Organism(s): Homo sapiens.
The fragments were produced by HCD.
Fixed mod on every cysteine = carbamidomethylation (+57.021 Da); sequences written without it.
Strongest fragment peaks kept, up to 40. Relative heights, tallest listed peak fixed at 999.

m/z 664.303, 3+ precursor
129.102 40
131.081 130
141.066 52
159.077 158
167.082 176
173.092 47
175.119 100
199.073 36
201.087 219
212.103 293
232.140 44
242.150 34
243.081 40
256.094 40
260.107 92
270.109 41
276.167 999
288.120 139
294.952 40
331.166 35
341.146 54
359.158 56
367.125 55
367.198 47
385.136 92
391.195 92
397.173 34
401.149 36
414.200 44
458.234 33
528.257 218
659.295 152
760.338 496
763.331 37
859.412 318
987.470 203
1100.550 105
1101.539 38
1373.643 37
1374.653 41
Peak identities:
175.12	y1 +R
276.17	y2 +T
391.20	y3 +D
528.26	y4 +H
659.30	y5 +M
760.34	y6 +T
859.41	y7 +V
987.47	y8 +Q
1100.55	y9 +L
1373.64	y12 +GSE
159.08	b2 +AS
359.16	b4 +AE
141.07	b2-H2O
212.10	b3-H2O
341.15	b4-H2O
131.08	a2
173.09	int AE-CO
201.09	int AE
242.15	int LQ
260.11	int MQ
270.11	int SAE-H2O
288.12	int SAE
1374.65	y12 13C
Proposed sequence: ASAEMQGSELQVTMHDTR
Reliability: 99%
Formula: C79H131N25O31S2; Calculated mass: 1989.8884 Da; Explained intensity: 82%; Protein's organism: Homo sapiens